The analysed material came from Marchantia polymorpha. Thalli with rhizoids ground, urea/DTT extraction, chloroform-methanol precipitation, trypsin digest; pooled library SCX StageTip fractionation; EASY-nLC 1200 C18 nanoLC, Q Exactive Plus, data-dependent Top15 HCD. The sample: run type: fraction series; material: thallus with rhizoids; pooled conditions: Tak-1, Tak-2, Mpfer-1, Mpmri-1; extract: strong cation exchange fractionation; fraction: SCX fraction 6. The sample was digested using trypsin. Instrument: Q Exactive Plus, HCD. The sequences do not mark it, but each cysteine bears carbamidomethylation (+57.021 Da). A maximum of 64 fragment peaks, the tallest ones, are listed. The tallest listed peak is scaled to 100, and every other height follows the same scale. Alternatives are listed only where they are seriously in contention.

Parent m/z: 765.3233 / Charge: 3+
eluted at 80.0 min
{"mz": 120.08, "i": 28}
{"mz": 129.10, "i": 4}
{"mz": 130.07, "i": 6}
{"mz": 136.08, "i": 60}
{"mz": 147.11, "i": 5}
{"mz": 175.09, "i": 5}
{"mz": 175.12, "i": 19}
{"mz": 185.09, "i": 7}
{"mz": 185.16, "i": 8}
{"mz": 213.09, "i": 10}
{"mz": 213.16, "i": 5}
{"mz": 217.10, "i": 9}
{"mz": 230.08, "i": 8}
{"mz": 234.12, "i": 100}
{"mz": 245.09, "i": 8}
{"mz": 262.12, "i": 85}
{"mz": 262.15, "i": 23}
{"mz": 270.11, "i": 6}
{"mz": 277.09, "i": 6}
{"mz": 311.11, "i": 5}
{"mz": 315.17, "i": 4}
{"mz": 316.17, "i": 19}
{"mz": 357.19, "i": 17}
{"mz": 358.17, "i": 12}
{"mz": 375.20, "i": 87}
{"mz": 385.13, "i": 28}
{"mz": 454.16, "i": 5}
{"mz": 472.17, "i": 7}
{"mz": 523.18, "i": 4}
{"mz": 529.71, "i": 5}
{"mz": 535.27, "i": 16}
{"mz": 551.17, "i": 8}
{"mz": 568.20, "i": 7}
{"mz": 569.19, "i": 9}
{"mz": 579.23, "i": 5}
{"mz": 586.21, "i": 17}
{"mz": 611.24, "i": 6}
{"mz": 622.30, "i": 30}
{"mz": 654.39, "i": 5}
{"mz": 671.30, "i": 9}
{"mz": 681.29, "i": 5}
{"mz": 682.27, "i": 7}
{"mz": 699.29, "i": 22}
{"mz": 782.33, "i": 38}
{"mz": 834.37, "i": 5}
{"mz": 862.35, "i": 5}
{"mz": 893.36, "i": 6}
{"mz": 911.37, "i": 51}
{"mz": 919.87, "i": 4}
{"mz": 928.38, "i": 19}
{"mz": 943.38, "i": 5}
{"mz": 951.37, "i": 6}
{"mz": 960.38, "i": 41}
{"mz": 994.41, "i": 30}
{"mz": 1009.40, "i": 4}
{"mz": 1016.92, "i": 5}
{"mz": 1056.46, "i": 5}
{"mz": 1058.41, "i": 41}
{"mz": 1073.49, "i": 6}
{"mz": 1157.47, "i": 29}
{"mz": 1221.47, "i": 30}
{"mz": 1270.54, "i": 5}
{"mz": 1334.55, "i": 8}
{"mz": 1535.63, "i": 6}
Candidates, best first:
  NFLPDGDSNLYM(ox)ECSCLSR (confidence 99%)
Elemental formula: C94H144N26O35S3
Backbone bonds with an ion: 12 of 18
Precursor neutral mass: 2292.948 Da
Order taken from the database: N1-F2, P4-D7, S8-N9, C16-L17
Explained peaks:
* 120.08 = Imm-F
* 136.08 = Imm-Y
* 175.12 = y1
* 185.09 = internal PD-CO
* 213.09 = internal PD
* 234.12 = a2
* 245.09 = b2-NH3
* 262.12 = b2
* 262.15 = y2
* 270.11 = internal PDG
* 277.09 = internal M(ox)E
* 311.11 = internal YM(ox)
* 315.17 = internal SNL
* 357.19 = b3-H2O
* 358.17 = b3-NH3
* 375.20 = b3
* 385.13 = internal PDGD
* 472.17 = internal PDGDS
* 529.71 = y8++
* 535.27 = y4
* 579.23 = y9-CH4SO++
* 586.21 = internal PDGDSN
* 611.24 = y9++
* 622.30 = y5
* 782.33 = y6
* 893.36 = y7-H2O
* 911.37 = y7
* 928.38 = y16-CH4SO++
* 943.38 = b9-NH3
* 951.37 = y16-H2O++
* 960.38 = y16++
* 994.41 = y8-CH4SO
* 1016.92 = y17++
* 1056.46 = b10-NH3
* 1058.41 = y8
* 1073.49 = b10
* 1157.47 = y9-CH4SO
* 1221.47 = y9
* 1334.55 = y10
* 1535.63 = y12